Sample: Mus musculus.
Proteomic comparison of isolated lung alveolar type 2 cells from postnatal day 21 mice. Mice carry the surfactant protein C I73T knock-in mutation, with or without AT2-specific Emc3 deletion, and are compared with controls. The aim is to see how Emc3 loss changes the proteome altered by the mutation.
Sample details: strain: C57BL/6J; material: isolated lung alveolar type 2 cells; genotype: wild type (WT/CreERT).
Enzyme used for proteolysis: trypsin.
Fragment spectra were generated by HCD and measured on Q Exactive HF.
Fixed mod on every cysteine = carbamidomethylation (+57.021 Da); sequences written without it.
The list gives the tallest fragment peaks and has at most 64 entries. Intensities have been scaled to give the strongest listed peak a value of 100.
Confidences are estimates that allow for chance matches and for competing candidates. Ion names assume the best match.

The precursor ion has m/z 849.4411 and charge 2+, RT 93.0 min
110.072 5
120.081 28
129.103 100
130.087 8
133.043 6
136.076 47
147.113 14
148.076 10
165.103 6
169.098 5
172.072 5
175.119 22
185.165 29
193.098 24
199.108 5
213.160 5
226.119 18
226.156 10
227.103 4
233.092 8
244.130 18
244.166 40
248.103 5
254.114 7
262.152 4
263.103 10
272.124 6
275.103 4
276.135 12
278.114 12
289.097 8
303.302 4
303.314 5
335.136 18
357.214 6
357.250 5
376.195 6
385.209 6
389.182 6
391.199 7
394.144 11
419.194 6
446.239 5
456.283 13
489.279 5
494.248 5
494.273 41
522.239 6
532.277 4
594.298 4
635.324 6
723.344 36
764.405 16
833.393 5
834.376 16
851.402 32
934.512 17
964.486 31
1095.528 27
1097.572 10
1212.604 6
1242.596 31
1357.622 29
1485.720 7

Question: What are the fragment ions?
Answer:
* 175.119 = y1 +R
* 494.273 = y4 +FTA
* 723.344 = y7 +GGD
* 851.402 = y8 +Q
* 964.486 = y9 +I
* 1095.528 = y10 +M
* 1242.596 = y11 +F
* 1357.622 = y12 +D
* 1485.720 = y13 +K
* 213.160 = b2 +VI
* 456.283 = b4 +KD
* 833.393 = y8-H2O
* 834.376 = y8-NH3
* 594.298 = b11-NH3++
* 185.165 = a2
* 357.214 = internal-IKD
* 391.199 = internal-KDF
* 394.144 = internal-DFM
* 522.239 = internal-KDFM
* 120.081 = immonium F

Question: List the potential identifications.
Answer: {"VIKDFMIQGGDFTAR": "high, 99%"}

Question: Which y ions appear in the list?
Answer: y1, y4, y7, y8, y9, y10, y11, y12 and y13.

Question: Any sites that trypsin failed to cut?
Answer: 1 altogether: after K3.